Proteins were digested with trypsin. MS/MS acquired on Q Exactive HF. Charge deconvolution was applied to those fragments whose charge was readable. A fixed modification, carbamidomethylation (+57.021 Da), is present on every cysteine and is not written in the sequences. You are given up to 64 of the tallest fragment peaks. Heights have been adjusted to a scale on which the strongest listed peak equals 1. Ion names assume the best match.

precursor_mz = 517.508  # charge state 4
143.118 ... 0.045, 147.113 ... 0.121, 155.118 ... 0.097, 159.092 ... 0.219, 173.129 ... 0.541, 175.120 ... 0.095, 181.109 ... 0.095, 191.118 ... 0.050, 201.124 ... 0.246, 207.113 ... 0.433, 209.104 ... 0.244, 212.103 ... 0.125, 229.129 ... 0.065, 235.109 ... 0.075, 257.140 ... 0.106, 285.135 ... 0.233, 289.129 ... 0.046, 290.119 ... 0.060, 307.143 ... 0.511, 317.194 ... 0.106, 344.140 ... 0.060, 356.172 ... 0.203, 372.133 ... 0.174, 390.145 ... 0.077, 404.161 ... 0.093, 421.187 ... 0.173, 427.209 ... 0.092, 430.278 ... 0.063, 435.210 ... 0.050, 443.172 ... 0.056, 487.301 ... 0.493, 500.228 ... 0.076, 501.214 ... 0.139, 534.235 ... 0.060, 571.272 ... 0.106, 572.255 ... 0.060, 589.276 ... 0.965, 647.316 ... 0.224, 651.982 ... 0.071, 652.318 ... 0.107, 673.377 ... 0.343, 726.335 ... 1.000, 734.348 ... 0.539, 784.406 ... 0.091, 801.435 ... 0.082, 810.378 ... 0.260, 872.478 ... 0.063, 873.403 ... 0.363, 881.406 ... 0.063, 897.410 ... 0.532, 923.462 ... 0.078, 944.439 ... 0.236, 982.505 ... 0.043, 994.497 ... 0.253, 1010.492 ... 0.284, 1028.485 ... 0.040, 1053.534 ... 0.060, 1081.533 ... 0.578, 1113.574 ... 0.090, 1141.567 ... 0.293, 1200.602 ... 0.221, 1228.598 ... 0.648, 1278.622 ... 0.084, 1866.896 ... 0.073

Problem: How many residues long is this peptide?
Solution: The peptide has 17 residues.

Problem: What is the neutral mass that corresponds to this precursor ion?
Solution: A neutral mass of 2066.003 Da follows from (m/z − 1.00728) × 4.

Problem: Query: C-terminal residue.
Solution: Lysine, written K.

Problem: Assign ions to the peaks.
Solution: 726.335 -> y6; 589.276 -> y5; 173.129 -> a2; 307.143 -> y2; 873.403 -> y7; 1010.492 -> b8; 201.124 -> b2; 944.439 -> y8; 356.172 -> internal AFH; 372.133 -> internal PNC; 421.187 -> y3; 501.214 -> y4-NH3; 147.113 -> y1; 652.318 -> y16^3+ 13C; 404.161 -> y3-NH3; 427.209 -> internal AFHA; 500.228 -> y4-H2O; 1866.896 -> y15; 651.982 -> y16^3+; 290.119 -> y2-NH3; 572.255 -> y5-NH3; 443.172 -> internal APNC; 982.505 -> a8

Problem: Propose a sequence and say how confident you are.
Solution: LSLDRFDYLAFHAPNCK (99%)